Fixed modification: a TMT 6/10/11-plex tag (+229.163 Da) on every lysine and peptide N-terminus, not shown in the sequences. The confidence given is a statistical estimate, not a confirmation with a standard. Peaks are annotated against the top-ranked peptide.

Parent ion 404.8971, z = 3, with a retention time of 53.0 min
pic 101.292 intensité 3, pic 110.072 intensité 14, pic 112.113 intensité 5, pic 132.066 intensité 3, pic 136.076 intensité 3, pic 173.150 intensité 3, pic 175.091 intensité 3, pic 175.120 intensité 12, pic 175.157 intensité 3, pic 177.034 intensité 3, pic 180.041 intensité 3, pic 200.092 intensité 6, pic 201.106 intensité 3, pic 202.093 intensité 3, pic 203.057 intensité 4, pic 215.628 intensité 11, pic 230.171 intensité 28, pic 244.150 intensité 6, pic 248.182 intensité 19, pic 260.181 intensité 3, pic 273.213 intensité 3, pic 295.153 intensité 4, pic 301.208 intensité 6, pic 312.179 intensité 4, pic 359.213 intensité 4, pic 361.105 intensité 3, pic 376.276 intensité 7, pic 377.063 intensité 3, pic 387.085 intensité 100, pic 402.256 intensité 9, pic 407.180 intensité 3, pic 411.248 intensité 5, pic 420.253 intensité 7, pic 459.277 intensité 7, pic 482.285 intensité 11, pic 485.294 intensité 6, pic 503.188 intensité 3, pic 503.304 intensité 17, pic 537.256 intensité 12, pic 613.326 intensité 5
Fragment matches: 110.072 immonium H | 175.120 y1 | 230.171 cleaved tag | 273.213 a1 | 295.153 y2-NH3 | 301.208 b1 | 312.179 y2 | 402.256 b2 | 411.248 y3 | 482.285 y4 | 485.294 b3-H2O | 503.304 b3 | 613.326 y5
Candidate peptides:
#1 ATTPMAVHR | secure
Calculated monoisotopic mass: 1211.6648 Da | Backbone bonds with an ion: 8 of 8 | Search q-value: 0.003 | Protein match: E3 ubiquitin-protein ligase UBR5 (UBR5, O95071) | Position in protein: 2268-2276 | Organism: Homo sapiens | Observed mass: 1211.669 Da | Cleavage: one end was not made by the enzyme | Stretches of unproven order: none

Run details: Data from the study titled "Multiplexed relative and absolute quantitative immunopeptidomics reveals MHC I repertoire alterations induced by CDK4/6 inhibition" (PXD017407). The sample analysed here came from Homo sapiens. Sample conditions: strain: SK-MEL-28; material: cultured cells; extract: MHC class I immunoprecipitated peptides. The proteins had been digested by trypsin. Tandem mass spectra were obtained on Q Exactive HF by means of HCD fragmentation.